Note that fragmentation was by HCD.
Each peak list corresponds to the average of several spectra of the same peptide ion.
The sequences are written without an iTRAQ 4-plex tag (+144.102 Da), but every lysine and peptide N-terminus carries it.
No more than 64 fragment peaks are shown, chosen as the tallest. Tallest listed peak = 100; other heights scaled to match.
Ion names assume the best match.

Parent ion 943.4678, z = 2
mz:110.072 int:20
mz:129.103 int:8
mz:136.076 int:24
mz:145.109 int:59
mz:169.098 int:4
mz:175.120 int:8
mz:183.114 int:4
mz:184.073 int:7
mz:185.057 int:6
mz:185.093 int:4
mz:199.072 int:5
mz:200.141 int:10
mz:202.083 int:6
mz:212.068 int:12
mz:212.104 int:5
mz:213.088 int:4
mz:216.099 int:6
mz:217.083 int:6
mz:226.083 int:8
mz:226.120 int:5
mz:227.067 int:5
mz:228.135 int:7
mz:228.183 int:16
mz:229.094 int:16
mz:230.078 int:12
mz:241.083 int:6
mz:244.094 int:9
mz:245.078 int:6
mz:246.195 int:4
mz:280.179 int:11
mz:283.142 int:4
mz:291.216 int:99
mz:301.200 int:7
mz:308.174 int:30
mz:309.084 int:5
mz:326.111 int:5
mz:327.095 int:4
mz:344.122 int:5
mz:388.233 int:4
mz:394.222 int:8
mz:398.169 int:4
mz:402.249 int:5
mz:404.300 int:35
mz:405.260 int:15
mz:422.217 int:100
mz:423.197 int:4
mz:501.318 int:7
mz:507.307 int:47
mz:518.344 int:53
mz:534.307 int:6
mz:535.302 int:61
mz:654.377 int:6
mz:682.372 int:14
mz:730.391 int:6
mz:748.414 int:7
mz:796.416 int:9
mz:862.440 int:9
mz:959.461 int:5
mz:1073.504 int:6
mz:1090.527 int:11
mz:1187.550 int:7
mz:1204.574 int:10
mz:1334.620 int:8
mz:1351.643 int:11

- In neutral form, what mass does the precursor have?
  Computed: 1884.921 Da. Method: (m/z − 1.00728) × 2.

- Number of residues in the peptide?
  13 amino acid residues.

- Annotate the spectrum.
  {"y1 +K": 291.216, "y2 +L": 404.300, "y3 +N": 518.344, "y6 +DND": 862.440, "y8 +NN": 1090.527, "y9 +N": 1204.574, "y10 +F": 1351.643, "b1 +Y": 308.174, "b2 +N": 422.217, "b3 +I": 535.302, "b4 +F": 682.372, "b5 +N": 796.416, "y3-NH3": 501.318, "y5-NH3": 730.391, "y7-NH3": 959.461, "y8-NH3": 1073.504, "y9-NH3": 1187.550, "y10-NH3": 1334.620, "a1": 280.179, "a2": 394.222, "a3": 507.307, "a4": 654.377, "internal NI-CO": 200.141, "internal ND-CO": 202.083, "internal NI": 228.135, "internal NN": 229.094, "internal ND": 230.078, "internal NND": 344.122, "imm. Y": 136.076, "intact tag": 145.109}

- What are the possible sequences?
  YNIFNNNDNDNLK
Confidence: firm

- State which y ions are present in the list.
  y1, y2, y3, y6, y8, y9 and y10.